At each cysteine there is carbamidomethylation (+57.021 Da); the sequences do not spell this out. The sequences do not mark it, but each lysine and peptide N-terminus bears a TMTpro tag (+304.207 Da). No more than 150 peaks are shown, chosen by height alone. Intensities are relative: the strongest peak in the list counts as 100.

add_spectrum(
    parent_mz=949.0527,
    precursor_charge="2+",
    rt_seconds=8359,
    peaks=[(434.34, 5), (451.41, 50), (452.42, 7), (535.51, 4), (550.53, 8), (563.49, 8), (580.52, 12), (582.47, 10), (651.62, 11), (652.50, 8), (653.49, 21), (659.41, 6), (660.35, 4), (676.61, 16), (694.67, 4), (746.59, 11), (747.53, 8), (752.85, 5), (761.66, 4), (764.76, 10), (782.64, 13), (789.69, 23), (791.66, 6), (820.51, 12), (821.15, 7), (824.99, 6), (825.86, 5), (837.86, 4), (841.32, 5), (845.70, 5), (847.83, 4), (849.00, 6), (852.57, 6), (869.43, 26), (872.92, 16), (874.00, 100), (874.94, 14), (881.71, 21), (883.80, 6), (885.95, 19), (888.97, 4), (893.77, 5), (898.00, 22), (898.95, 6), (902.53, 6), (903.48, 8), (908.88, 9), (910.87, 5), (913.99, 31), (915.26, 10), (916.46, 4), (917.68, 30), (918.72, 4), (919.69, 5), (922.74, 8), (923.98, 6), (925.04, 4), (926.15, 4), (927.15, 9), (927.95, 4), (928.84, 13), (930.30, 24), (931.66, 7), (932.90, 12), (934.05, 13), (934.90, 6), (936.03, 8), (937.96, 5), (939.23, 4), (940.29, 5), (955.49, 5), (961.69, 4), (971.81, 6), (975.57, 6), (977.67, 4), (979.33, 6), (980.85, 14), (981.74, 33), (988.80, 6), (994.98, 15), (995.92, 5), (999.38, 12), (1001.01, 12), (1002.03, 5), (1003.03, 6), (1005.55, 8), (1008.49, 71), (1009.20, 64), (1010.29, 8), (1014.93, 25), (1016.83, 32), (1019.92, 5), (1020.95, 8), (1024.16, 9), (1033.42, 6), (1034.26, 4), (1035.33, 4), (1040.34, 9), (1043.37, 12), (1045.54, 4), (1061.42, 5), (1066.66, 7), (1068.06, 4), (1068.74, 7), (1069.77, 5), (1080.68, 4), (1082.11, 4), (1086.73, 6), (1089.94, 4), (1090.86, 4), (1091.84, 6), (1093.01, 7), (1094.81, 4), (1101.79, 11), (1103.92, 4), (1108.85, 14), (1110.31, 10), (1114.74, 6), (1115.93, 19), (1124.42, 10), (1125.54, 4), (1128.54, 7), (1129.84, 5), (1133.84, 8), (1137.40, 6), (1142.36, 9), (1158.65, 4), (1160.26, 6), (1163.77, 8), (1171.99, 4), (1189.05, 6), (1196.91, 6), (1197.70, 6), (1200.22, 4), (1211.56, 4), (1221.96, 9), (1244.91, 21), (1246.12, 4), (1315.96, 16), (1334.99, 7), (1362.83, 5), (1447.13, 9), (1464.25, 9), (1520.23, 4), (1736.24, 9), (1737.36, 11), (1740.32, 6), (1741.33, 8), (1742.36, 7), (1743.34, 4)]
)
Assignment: EELLQVVEAMK
Confidence: 99%
Chemical formula: C72[13C]14H147N15[15N]4O25S; Calculated mass: 1896.0887 Da; Precursor error: +1.1 ppm; Matched intensity: 23%; Bond coverage: 9 of 10; Taxon: Homo sapiens; Neutral mass: 1896.091 Da
Interpreted peaks: y1+ 451.41; y1+ iso1 452.42; a2+ 535.51; b2+ 563.49; y2+ 582.47; y3+ 653.49; b3+ 676.61; a4+ 761.66; y4+ 782.64; b4+ 789.69; y5+ 881.71; b5+ 917.68; b5+ iso1 918.72; y6+ 980.85; a6+ 988.80; b6+ 1016.83; y7-H2O+ 1090.86; y7-NH3+ 1091.84; y7+ 1108.85; b7+ 1115.93; y8+ 1221.96; b8+ 1244.91; b9+ 1315.96; y9+ 1334.99

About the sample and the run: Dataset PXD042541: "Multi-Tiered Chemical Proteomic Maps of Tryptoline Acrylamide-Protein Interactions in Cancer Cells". Taxonomy: Homo sapiens. The study maps protein targets of stereochemically defined, alkyne-tagged tryptoline acrylamide electrophiles (stereoprobes) in human cancer cells. It combines protein-directed and cysteine-directed activity-based protein profiling of compound-treated cells. Each run appears to combine several compound treatments in one multiplexed sample. The sample: strain: Ramos; material: cells. Enzymatic digestion was performed using trypsin. Fragmentation type: CID. Fragment tolerance: 0.5 m/z.